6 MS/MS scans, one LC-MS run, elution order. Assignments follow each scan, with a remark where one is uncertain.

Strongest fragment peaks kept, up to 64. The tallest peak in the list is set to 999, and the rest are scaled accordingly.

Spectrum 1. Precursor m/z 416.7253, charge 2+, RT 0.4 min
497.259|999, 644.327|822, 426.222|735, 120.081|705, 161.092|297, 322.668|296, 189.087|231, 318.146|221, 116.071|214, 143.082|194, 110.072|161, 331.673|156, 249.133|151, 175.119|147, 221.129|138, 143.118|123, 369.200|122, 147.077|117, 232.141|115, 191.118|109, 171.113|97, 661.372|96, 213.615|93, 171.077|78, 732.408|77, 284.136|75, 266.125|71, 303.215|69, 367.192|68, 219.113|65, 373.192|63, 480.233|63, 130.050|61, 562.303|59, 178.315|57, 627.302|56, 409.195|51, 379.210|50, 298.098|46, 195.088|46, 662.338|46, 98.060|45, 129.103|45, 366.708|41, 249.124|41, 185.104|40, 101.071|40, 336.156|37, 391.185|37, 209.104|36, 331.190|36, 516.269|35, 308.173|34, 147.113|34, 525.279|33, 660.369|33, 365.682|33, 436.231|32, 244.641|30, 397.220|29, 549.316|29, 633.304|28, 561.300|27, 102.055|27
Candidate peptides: {"VAHQLHQ": "85%"}
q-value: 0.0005
Protein: Sushi domain-containing protein 2 (SUSD2, Q9UGT4)
Taxon: Homo sapiens
Ions assigned: 147.08 -> y1+ +Q; 284.14 -> y2+ +H; 397.22 -> y3+ +L; 525.28 -> y4+ +Q; 662.34 -> y5+ +H; 331.67 -> y5++; 367.19 -> y6++ +A; 171.11 -> b2+ +VA; 308.17 -> b3+ +H; 436.23 -> b4+ +Q; 549.32 -> b5+ +L; 130.05 -> y1-NH3+; 266.13 -> y2-H2O+; 379.21 -> y3-H2O+; 143.12 -> a2+; 101.07 -> immonium Q; 110.07 -> immonium H

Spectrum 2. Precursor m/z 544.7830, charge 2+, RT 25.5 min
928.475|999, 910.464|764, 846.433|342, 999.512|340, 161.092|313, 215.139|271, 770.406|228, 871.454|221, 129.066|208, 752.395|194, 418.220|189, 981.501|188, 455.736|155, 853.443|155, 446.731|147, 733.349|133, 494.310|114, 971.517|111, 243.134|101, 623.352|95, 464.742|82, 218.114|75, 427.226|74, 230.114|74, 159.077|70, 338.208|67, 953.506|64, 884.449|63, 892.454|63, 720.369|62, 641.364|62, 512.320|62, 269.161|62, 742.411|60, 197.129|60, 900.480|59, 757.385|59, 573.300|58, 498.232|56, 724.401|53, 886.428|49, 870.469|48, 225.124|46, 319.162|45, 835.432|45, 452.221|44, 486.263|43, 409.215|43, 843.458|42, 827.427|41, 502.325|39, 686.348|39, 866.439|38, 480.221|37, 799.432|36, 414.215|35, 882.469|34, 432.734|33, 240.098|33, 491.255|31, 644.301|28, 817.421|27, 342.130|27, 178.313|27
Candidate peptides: {"ELLREETGAA": "99%"}
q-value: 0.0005
Protein: Collagen alpha-1(XVIII) chain (COL18A1, P39060)
Taxon: Homo sapiens
Ions assigned: 161.09 -> y2+ +AA; 218.11 -> y3+ +G; 319.16 -> y4+ +T; 733.35 -> y7+ +REE; 846.43 -> y8+ +L; 243.13 -> b2+ +EL; 512.32 -> b4+ +LR; 641.36 -> b5+ +E; 770.41 -> b6+ +E; 871.45 -> b7+ +T; 928.48 -> b8+ +G; 464.74 -> b8++; 999.51 -> b9+ +A; 225.12 -> b2-H2O+; 338.21 -> b3-H2O+; 494.31 -> b4-H2O+; 623.35 -> b5-H2O+; 752.40 -> b6-H2O+; 853.44 -> b7-H2O+; 427.23 -> b7-H2O++; 910.46 -> b8-H2O+; 455.74 -> b8-H2O++; 981.50 -> b9-H2O+; 491.26 -> b9-H2O++; 215.14 -> a2+; 742.41 -> a6+; 843.46 -> a7+; 900.48 -> a8+; 971.52 -> a9+; 129.07 -> internal-GA; 159.08 -> internal-TG; 230.11 -> internal-TGA

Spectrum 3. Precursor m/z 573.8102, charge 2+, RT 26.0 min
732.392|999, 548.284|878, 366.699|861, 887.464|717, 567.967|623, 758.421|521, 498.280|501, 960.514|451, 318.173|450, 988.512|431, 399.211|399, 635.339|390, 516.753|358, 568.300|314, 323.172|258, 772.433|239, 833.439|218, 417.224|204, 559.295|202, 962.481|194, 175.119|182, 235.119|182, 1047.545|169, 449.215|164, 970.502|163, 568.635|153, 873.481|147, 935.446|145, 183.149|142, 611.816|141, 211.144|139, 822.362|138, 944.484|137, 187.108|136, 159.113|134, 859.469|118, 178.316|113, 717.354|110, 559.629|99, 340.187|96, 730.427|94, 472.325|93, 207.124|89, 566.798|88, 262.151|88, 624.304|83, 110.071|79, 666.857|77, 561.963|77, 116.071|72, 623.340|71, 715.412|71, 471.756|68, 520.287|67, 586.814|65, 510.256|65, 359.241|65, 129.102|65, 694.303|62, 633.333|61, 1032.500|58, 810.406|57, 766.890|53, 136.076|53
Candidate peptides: {"VSSTGNELAIR": "90%"}
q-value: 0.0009
Protein: Cubilin (CUBN, O60494)
Taxon: Homo sapiens
Ions assigned: 175.12 -> y1+ +R; 359.24 -> y3+ +AI; 472.33 -> y4+ +L; 715.41 -> y6+ +NE; 772.43 -> y7+ +G; 873.48 -> y8+ +T; 960.51 -> y9+ +S; 1047.55 -> y10+ +S; 187.11 -> b2+ +VS; 471.76 -> y9-H2O++; 159.11 -> a2+

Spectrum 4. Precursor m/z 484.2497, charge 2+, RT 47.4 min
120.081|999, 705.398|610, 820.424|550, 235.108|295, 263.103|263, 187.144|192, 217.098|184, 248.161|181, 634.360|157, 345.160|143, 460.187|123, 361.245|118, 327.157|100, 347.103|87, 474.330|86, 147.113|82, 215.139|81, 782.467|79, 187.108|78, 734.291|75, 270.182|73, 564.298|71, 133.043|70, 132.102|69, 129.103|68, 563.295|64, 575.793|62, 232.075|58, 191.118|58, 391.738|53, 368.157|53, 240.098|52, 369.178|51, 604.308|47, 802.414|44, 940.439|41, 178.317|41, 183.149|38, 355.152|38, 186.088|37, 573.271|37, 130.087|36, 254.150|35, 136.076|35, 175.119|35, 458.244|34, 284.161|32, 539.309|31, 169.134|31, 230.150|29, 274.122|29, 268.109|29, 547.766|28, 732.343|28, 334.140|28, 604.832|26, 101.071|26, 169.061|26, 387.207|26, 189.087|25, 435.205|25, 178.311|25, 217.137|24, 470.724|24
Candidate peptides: {"FDAC[Carbamidomethyl]LITK": "99%"}
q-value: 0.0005
Protein: CD59 glycoprotein (CD59, P13987)
Taxon: Homo sapiens
Ions assigned: 147.11 -> y1+ +K; 248.16 -> y2+ +T; 361.25 -> y3+ +I; 474.33 -> y4+ +L; 634.36 -> y5+ +C[Carbamidomethyl]; 705.40 -> y6+ +A; 820.42 -> y7+ +D; 263.10 -> b2+ +FD; 334.14 -> b3+ +A; 129.10 -> y1-H2O+; 130.09 -> y1-NH3+; 230.15 -> y2-H2O+; 802.41 -> y7-H2O+; 235.11 -> a2+; 187.14 -> internal-IT-CO; 215.14 -> internal-IT; 232.08 -> internal-AC[Carbamidomethyl]; 274.12 -> internal-C[Carbamidomethyl]L; 345.16 -> internal-AC[Carbamidomethyl]L; 347.10 -> internal-DAC[Carbamidomethyl]; 387.21 -> internal-C[Carbamidomethyl]LI; 458.24 -> internal-AC[Carbamidomethyl]LI; 460.19 -> internal-DAC[Carbamidomethyl]L; 120.08 -> immonium F; 133.04 -> immonium C(cam)

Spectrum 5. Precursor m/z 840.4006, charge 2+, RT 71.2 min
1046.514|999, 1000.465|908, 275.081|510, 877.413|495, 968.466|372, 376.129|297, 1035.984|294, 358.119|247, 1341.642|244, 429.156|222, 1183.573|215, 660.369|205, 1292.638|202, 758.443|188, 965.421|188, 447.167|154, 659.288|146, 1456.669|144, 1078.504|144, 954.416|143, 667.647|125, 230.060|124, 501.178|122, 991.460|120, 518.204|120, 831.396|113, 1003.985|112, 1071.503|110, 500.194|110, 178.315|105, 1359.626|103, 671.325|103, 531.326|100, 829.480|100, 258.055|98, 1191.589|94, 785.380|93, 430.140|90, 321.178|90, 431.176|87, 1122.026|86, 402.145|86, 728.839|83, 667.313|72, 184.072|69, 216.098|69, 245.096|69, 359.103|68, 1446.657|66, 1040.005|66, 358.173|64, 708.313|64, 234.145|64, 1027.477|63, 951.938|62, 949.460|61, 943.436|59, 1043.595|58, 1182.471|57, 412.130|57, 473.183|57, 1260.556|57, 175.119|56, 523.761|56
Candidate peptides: {"GGC[Carbamidomethyl]ITLISSEGYVSSK + a sodium ion in place of a proton (+21.982 Da) (site open)": "90%"}
Protein: Polymeric immunoglobulin receptor (PIGR, P01833)
Taxon: Homo sapiens
Ions assigned: 234.15 -> y2+ +SK; 321.18 -> y3+ +S; 965.42 -> y9+; 1078.50 -> y10+ +I; 1191.59 -> y11+ +L; 1292.64 -> y12+ +T; 275.08 -> b3+ +GGC[Carbamidomethyl]; 1260.56 -> b12+; 1359.63 -> b13+ +V; 1446.66 -> b14+ +S; 831.40 -> prec-H2O++

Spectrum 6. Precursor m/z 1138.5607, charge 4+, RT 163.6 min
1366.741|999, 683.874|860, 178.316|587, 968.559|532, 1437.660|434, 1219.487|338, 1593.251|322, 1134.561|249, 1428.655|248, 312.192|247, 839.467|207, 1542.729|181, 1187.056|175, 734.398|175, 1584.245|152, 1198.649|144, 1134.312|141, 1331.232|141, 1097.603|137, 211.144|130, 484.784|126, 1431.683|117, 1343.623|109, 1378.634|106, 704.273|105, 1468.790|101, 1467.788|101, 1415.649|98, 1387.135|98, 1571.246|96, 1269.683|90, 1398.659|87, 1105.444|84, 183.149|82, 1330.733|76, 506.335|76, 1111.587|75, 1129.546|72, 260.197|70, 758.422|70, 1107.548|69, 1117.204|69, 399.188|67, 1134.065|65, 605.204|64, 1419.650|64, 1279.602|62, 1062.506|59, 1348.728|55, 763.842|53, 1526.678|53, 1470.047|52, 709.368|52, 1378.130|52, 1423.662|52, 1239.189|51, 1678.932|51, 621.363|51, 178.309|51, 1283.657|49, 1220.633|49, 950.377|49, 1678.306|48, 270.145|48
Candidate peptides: {"C[Carbamidomethyl]FGEQ[Ammonia-loss]VTYHNPPLLFDLSRDPSESTPLTPATEPLHDFVIK": "65%", "C[Carbamidomethyl]FGEQVTYHN[Ammonia-loss]PPLLFDLSRDPSESTPLTPATEPLHDFVIK": "5%"}
The peaks do not settle the modification site.
Ions assigned (first sequence): 260.20 -> y2+ +IK; 506.34 -> y4+ +FV; 621.36 -> y5+ +D; 758.42 -> y6+ +H; 968.56 -> y8+ +PL; 484.78 -> y8++; 1097.60 -> y9+ +E; 1198.65 -> y10+ +T; 1269.68 -> y11+ +A; 1366.74 -> y12+ +P; 683.87 -> y12++; 1467.79 -> y13+ +T; 734.40 -> y13++; 839.47 -> y15++ +PL; 1111.59 -> y30+++; 605.20 -> b5+; 704.27 -> b6+ +V; 1105.44 -> b9+ +TYH; 1219.49 -> b10+ +N; 1526.68 -> b13+ +PPL; 763.84 -> b13++; 1129.55 -> b19++; 1187.06 -> b20++ +D; 1343.62 -> b23++ +PSE; 1387.14 -> b24++ +S; 1437.66 -> b25++ +T; 1542.73 -> b27++ +PL; 1593.25 -> b28++ +T; 1062.51 -> b28+++; 1348.73 -> y12-H2O+; 950.38 -> b8-H2O+; 1378.13 -> b24-H2O++; 1378.63 -> b24-NH3++; 1428.66 -> b25-H2O++; 1584.25 -> b28-H2O++; 1134.07 -> prec-H2O++++; 1134.31 -> prec-NH3++++; 183.15 -> internal-PL-CO; 211.14 -> internal-PL; 270.15 -> internal-TPA; 312.19 -> internal-TPL; 399.19 -> internal-PATE; 709.37 -> internal-PLHDFV; 1134.56 -> prec-NH3++++ isotope; 1468.79 -> y13+ isotope

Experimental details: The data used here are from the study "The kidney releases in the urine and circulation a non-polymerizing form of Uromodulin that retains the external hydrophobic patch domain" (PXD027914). The sample originates from Homo sapiens. Enzyme: trypsin. Fragmentation was carried out by HCD.